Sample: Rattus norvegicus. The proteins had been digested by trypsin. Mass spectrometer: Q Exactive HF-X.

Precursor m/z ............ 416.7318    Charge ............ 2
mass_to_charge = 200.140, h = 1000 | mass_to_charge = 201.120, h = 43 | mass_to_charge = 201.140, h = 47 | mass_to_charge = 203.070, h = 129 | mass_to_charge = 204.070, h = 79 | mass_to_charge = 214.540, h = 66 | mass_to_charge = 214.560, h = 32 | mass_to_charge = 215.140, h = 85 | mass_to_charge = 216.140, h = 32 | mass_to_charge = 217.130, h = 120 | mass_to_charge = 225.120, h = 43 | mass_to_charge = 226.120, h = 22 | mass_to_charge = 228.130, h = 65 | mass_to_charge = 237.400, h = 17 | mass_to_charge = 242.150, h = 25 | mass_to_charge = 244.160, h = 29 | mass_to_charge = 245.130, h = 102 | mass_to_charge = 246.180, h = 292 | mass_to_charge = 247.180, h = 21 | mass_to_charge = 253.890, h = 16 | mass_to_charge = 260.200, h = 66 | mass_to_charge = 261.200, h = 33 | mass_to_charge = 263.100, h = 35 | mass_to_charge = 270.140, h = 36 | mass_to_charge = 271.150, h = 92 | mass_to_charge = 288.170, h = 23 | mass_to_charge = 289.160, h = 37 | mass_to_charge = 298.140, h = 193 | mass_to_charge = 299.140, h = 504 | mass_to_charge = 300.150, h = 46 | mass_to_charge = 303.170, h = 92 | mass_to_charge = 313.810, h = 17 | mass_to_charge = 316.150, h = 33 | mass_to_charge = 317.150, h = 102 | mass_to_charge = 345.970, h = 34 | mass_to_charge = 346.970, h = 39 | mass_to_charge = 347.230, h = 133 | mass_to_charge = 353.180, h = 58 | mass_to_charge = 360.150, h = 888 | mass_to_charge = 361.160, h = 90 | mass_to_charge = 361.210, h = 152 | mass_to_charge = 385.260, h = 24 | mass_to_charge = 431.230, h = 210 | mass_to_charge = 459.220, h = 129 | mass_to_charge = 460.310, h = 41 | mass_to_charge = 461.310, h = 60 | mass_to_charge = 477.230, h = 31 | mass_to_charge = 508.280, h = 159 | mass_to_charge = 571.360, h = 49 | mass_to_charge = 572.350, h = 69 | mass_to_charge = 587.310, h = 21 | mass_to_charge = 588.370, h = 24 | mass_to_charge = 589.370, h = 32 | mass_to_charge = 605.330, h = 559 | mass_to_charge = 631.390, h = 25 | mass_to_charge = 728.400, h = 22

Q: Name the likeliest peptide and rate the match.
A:
  NIPFDVK [90%]

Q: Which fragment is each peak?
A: 200.14 = a(2); 228.13 = b(2); 246.18 = y(2); 303.17 = y(5)²⁺; 361.21 = y(3); 508.28 = y(4); 587.31 = y(5)-H2O; 605.33 = y(5)